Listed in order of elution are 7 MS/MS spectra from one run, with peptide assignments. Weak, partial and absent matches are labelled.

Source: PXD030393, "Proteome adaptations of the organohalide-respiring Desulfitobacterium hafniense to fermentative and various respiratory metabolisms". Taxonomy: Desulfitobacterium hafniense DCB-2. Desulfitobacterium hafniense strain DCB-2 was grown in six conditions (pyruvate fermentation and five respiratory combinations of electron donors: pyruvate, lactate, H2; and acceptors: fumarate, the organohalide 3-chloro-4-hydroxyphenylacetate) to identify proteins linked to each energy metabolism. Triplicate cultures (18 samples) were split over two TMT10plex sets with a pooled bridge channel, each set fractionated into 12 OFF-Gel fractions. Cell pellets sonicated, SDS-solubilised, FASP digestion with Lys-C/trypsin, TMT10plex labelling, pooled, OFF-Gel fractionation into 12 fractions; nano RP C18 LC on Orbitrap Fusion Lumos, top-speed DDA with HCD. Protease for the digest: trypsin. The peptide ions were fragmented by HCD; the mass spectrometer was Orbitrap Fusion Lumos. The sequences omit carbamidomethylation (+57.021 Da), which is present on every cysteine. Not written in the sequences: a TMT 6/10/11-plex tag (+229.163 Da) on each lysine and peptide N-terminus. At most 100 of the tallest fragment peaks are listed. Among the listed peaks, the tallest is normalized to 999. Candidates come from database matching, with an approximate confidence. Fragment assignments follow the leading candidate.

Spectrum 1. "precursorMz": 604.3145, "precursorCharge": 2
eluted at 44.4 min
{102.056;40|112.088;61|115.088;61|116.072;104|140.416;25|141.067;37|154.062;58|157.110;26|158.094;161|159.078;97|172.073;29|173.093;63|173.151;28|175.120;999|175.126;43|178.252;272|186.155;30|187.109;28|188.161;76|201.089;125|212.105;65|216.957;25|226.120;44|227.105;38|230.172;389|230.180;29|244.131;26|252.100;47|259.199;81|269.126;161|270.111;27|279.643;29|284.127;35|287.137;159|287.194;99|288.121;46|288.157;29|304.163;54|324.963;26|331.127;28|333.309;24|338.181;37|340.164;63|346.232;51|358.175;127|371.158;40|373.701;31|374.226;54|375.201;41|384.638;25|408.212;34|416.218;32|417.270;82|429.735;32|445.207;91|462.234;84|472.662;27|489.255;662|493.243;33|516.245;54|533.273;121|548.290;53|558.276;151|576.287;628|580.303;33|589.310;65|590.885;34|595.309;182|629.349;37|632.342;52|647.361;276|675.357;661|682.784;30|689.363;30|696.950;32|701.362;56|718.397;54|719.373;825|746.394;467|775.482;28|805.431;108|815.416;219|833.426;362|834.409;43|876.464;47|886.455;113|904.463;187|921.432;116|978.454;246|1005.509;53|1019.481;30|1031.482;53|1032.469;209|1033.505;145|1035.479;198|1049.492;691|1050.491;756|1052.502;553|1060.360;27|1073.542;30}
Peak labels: 175.120 is y1 | 304.163 is y2 | 375.201 is y3 | 462.234 is y4 | 533.273 is y5 | 632.342 is y6 | 719.373 is y7 | 834.409 is y8 | 921.432 is y9 | 287.194 is b1 | 374.226 is b2 | 489.255 is b3 | 576.287 is b4 | 675.357 is b5 | 746.394 is b6 | 833.426 is b7 | 904.463 is b8 | 1033.505 is b9 | 157.110 is y1-H2O | 158.094 is y1-NH3 | 287.137 is y2-NH3 | 358.175 is y3-NH3 | 445.207 is y4-NH3 | 516.245 is y5-NH3 | 701.362 is y7-H2O | 558.276 is b4-H2O | 815.416 is b7-H2O | 886.455 is b8-H2O | 259.199 is a1 | 346.232 is a2 | 548.290 is a4 | 647.361 is a5 | 718.397 is a6 | 805.431 is a7 | 876.464 is a8 | 1005.509 is a9 | 595.309 is prec-H2O^2 | 141.067 is internal AS-H2O | 159.078 is internal AS | 173.093 is internal AE-CO | 187.109 is internal SV | 201.089 is internal AE | 270.111 is internal SAE-H2O | 288.121 is internal SAE | 102.056 is E immonium | 112.088 is R-NH3 immonium | 230.172 is tag ion
Proposed sequence: GSDSVASAER - 99%

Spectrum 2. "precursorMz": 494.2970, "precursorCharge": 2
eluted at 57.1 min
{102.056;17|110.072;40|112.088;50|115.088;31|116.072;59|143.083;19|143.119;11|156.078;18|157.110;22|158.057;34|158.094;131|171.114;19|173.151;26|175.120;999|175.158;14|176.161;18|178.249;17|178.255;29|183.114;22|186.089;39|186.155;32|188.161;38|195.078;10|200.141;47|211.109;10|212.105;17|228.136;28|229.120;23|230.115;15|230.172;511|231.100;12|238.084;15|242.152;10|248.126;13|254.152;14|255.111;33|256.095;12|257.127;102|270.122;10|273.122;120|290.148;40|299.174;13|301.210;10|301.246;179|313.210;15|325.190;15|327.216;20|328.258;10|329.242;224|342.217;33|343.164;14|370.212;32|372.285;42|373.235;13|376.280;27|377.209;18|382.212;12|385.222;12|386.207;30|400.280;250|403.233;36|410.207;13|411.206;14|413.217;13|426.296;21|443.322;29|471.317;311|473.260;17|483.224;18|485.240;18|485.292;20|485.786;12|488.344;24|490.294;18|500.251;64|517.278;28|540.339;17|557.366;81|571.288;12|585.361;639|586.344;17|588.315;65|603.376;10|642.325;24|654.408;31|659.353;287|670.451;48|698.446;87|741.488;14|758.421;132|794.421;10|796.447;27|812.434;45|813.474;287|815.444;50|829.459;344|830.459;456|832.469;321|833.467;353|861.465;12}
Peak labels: 175.120 is y1 | 290.148 is y2 | 403.233 is y3 | 517.278 is y4 | 588.315 is y5 | 659.353 is y6 | 329.242 is b1 | 400.280 is b2 | 471.317 is b3 | 585.361 is b4 | 698.446 is b5 | 813.474 is b6 | 157.110 is y1-H2O | 158.094 is y1-NH3 | 273.122 is y2-NH3 | 385.222 is y3-H2O | 386.207 is y3-NH3 | 500.251 is y4-NH3 | 571.288 is y5-NH3 | 642.325 is y6-NH3 | 796.447 is b6-NH3 | 301.246 is a1 | 372.285 is a2 | 443.322 is a3 | 557.366 is a4 | 670.451 is a5 | 485.292 is prec-H2O^2 | 485.786 is prec-NH3^2 | 115.088 is internal AA-CO | 143.083 is internal AA | 186.089 is internal AN | 200.141 is internal NI-CO | 228.136 is internal NI | 229.120 is internal ID | 257.127 is internal AAN | 299.174 is internal ANI | 343.164 is internal NID | 370.212 is internal AANI | 112.088 is R-NH3 immonium | 230.172 is tag ion
Proposed sequence: VAANIDR - 99%

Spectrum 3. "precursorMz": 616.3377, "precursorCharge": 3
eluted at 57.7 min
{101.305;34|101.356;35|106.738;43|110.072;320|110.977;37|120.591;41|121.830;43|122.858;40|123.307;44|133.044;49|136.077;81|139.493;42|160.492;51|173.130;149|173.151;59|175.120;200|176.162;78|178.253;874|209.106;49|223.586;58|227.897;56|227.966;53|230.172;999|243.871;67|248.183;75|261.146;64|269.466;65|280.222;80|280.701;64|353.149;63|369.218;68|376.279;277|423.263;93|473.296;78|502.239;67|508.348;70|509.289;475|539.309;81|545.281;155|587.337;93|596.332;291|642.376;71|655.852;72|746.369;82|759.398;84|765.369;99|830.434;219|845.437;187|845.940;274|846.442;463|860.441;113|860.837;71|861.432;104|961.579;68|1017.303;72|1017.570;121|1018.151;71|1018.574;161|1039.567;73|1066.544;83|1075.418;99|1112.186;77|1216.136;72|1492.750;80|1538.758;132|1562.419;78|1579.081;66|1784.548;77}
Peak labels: 376.279 is y1 | 539.309 is y2 | 596.332 is y3 | 759.398 is y4 | 830.434 is y5 | 423.263 is b3^2 | 1017.570 is b5 | 509.289 is b5^2 | 136.077 is Y immonium | 230.172 is tag ion
Proposed sequence: KEEGDAYGM[+31.9898]K - 90%

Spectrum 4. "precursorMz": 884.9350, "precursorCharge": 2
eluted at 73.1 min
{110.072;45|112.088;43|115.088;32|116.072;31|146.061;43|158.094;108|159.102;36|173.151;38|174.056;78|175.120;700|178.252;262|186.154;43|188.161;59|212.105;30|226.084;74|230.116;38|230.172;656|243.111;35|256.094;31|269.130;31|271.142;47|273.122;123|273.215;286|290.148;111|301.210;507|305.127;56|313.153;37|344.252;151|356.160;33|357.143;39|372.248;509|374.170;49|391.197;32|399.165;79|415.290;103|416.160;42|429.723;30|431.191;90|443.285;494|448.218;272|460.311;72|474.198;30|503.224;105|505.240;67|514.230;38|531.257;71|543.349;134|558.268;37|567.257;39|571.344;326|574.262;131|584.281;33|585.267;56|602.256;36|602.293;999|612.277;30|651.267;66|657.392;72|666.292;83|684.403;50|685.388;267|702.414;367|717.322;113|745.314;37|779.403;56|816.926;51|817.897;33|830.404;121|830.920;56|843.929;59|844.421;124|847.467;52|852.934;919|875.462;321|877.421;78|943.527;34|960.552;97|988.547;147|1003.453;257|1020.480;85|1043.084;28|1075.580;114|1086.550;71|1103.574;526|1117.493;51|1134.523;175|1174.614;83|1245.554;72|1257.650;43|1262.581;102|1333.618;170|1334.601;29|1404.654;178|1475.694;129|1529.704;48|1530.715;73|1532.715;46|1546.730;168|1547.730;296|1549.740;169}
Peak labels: 175.120 is y1 | 290.148 is y2 | 391.197 is y3 | 448.218 is y4 | 666.292 is y6 | 301.210 is b1 | 372.248 is b2 | 443.285 is b3 | 571.344 is b4 | 685.388 is b5 | 875.462 is b6 | 988.547 is b7 | 1103.574 is b8 | 1174.614 is b9 | 158.094 is y1-NH3 | 273.122 is y2-NH3 | 374.170 is y3-NH3 | 431.191 is y4-NH3 | 531.257 is y5-CH4SO | 602.293 is y6-CH4SO | 717.322 is y7-CH4SO | 830.404 is y8-CH4SO | 1020.480 is y9-CH4SO | 1134.523 is y10-CH4SO | 1262.581 is y11-CH4SO | 1333.618 is y12-CH4SO | 1404.654 is y13-CH4SO | 1086.550 is b8-NH3 | 1257.650 is b10-CH4SO | 273.215 is a1 | 344.252 is a2 | 415.290 is a3 | 543.349 is a4 | 657.392 is a5 | 847.467 is a6 | 960.552 is a7 | 1075.580 is a8 | 852.934 is prec-CH4SO^2 | 271.142 is internal AAQ | 112.088 is R-NH3 immonium | 230.172 is tag ion
Proposed sequence: AAAQNW[+3.9949]LDAM[+15.9949]GTDR - 90%

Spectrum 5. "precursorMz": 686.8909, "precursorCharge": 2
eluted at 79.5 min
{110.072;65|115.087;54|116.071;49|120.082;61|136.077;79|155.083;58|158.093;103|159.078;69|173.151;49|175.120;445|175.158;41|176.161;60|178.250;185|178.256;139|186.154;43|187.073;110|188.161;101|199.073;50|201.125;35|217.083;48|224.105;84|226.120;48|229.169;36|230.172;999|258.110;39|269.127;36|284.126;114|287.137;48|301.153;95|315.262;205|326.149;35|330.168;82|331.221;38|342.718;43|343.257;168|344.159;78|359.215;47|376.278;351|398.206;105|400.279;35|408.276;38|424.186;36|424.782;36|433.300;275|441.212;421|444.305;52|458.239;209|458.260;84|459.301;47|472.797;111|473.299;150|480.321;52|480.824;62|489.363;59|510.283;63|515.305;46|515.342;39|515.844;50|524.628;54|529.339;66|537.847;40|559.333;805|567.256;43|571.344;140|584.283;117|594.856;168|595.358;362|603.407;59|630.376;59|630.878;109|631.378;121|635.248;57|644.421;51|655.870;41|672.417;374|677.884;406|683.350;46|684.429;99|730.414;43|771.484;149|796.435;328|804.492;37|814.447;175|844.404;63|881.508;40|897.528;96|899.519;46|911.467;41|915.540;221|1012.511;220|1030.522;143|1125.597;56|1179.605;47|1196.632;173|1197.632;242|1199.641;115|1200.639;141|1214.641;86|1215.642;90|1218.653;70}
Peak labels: no assignments
Proposed sequence: no confident match

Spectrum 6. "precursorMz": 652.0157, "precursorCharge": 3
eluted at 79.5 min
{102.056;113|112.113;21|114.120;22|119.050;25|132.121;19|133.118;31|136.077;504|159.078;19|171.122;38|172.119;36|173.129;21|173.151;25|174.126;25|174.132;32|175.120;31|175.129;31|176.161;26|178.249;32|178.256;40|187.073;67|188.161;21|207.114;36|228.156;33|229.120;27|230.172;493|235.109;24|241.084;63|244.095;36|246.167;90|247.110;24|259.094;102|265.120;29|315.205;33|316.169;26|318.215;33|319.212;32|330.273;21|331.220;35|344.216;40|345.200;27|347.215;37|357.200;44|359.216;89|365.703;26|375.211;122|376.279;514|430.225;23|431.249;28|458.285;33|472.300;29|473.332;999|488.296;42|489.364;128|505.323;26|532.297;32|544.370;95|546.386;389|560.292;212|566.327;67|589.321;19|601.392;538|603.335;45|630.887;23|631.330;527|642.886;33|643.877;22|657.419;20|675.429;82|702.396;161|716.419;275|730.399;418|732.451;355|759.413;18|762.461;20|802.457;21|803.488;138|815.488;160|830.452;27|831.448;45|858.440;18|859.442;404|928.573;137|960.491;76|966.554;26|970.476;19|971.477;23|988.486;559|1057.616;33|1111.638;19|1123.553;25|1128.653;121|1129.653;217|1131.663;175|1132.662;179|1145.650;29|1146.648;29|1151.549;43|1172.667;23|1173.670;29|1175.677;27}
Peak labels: 376.279 is y1 | 489.364 is y2 | 546.386 is y3 | 675.429 is y4 | 732.451 is y5 | 803.488 is y6 | 966.554 is y7 | 344.216 is b1 | 431.249 is b2 | 560.292 is b3 | 631.330 is b4 | 730.399 is b5 | 859.442 is b6 | 988.486 is b7 | 1151.549 is b8 | 657.419 is y4-H2O | 970.476 is b7-H2O | 532.297 is a3 | 603.335 is a4 | 831.448 is a6 | 960.491 is a7 | 1123.553 is a8 | 159.078 is internal GE-CO | 187.073 is internal GE | 207.114 is internal YA-CO | 229.120 is internal VE | 235.109 is internal YA | 241.084 is internal EE-H2O | 244.095 is internal GEG | 259.094 is internal EE | 102.056 is E immonium | 136.077 is Y immonium | 230.172 is tag ion
Proposed sequence: NSEAVEEYAGEGLK - 99%

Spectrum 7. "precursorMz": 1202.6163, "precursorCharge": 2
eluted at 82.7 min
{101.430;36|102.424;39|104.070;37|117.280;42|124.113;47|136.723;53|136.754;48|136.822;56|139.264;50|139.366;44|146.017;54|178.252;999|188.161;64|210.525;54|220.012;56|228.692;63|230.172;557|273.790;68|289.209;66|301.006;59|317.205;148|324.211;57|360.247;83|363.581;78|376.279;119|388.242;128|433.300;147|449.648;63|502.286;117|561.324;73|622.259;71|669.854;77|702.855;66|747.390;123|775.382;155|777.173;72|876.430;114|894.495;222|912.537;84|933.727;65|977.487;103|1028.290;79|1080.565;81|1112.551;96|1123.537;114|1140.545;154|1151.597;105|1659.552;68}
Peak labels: 376.279 is y1 | 433.300 is y2 | 894.495 is y6 | 1080.565 is y8 | 1151.597 is y9 | 317.205 is b1 | 388.242 is b2 | 502.286 is b3 | 775.382 is b6 | 876.430 is b7 | 977.487 is b8 | 1140.545 is b9 | 289.209 is a1 | 360.247 is a2 | 747.390 is a6 | 1112.551 is a9 | 230.172 is tag ion
Proposed sequence: SANSGETTYIAADAEFNGK - 99%